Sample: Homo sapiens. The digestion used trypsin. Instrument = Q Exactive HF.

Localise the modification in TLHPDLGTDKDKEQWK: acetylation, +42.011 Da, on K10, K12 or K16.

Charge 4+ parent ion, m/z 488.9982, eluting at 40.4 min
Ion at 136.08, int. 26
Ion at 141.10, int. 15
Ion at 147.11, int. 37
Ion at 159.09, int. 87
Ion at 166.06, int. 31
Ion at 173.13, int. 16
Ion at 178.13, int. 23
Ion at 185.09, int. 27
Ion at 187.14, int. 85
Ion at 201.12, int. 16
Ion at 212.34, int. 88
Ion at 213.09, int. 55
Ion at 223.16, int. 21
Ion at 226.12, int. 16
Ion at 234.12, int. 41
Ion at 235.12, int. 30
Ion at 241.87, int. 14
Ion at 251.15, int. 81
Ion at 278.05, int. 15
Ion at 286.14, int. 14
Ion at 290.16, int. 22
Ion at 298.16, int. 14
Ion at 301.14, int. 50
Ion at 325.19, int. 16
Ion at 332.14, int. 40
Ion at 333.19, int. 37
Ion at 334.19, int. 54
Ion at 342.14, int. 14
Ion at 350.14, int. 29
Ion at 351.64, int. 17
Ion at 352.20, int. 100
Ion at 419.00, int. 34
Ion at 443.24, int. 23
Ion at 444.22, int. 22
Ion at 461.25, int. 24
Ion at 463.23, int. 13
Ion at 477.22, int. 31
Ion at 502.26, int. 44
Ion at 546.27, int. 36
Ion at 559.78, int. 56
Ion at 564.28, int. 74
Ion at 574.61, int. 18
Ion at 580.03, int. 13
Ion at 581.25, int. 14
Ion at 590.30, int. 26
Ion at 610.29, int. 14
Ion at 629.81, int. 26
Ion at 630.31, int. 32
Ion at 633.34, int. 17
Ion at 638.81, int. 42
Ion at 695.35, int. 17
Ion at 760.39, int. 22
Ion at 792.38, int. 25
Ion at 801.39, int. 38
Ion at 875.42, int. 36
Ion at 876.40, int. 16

The modification is on K12: TLHPDLGTDKDK[Acetyl]EQWK. K12, not K10, is consistent with y5 at 760.39 and y6 at 875.42. It is K12, and not K16, that fits y1 at 147.11, y2 at 333.19 and y4 at 590.30.

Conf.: 95%
Fragment ions:
  147.11 y1
  159.09 Imm-W
  185.09 int(PD-28)
  187.14 a2
  213.09 int(PD)
  223.16 int(LH-28)
  235.12 int(HP)
  251.15 int(LH)
  286.14 int(DK[Acetyl])
  333.19 y2
  334.19 b3-18
  350.14 int(HPD)
  352.20 b3
  443.24 y3-18
  444.22 y3-17
  461.25 y3
  463.23 int(LHPD)
  502.26 y7^2
  546.27 b5-18
  559.78 y8^2
  564.28 b5
  590.30 y4
  610.29 y9^2
  629.81 y10-18^2
  630.31 y10-18^2 13C
  638.81 y10^2
  695.35 y11^2
  760.39 y5
  792.38 y13-18^2
  801.39 y13^2
  875.42 y6